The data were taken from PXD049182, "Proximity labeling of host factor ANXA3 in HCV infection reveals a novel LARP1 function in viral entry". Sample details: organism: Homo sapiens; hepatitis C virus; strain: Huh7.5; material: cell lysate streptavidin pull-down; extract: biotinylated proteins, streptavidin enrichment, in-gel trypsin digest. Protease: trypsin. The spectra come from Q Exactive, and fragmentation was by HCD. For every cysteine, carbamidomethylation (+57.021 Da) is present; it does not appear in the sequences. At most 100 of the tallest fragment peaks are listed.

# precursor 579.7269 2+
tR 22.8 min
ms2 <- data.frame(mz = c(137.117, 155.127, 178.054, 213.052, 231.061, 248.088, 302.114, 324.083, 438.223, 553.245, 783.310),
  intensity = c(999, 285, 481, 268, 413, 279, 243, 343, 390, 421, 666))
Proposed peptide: K(+8.01)DWDDDQND
Estimated probability: 0.99
PTMs: a heavy SILAC label on K1 | Precursor mass error: +3.4 ppm | Share of listed intensity explained: 50% | Bonds covered: 4 of 8 | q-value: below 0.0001 | Neutral mass: 1157.439 Da | Residues whose order the peaks leave open: K1-W3, N8-D9
Assignments: 248.088 -> y2; 438.223 -> b3; 553.245 -> b4; 783.310 -> b6; 231.061 -> y2-NH3; 302.114 -> int. DW